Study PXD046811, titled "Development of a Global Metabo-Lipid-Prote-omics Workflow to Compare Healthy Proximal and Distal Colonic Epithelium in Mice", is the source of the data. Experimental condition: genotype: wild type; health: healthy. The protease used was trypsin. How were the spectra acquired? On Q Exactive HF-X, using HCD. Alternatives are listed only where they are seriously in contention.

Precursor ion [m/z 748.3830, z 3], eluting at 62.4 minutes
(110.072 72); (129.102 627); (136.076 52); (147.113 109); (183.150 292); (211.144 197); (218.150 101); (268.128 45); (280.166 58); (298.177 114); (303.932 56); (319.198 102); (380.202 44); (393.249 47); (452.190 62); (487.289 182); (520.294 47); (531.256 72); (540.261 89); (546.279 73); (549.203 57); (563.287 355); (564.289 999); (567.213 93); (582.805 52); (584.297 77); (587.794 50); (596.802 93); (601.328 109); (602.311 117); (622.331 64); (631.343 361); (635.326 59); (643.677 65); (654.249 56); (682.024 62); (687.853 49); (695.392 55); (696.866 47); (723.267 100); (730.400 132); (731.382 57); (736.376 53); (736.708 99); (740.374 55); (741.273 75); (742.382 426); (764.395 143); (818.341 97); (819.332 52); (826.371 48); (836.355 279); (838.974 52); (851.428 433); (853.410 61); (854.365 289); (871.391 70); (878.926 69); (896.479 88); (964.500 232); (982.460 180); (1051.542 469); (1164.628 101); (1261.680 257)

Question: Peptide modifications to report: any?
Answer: No modifications to list.

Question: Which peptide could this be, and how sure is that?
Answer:
#1 EANHDSSLKPLSISYNPATAK (high)

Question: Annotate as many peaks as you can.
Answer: 147.113 [y1]; 218.150 [y2]; 319.198 [y3]; 487.289 [y5]; 601.328 [y6]; 764.395 [y7]; 851.428 [y8]; 1051.542 [y10]; 1164.628 [y11]; 1261.680 [y12]; 631.343 [y12²⁺]; 695.392 [y13²⁺]; 896.479 [y17²⁺]; 643.677 [y18³⁺]; 452.190 [b4]; 567.213 [b5]; 654.249 [b6]; 741.273 [b7]; 854.365 [b8]; 982.460 [b9]; 540.261 [b10²⁺]; 596.802 [b11²⁺]; 696.866 [b13²⁺]; 740.374 [b14²⁺]; 878.926 [b16²⁺]; 129.102 [y1-H2O]; 549.203 [b5-H2O]; 723.267 [b7-H2O]; 836.355 [b8-H2O]; 531.256 [b10-H2O²⁺]; 587.794 [b11-H2O²⁺]; 687.853 [b13-H2O²⁺]; 826.371 [a8]; 742.382 [prec-H2O³⁺]; 183.150 [int PL-CO]; 211.144 [int PL]; 280.166 [int PLS-H2O]; 298.177 [int PLS]; 110.072 [imm H]; 136.076 [imm Y]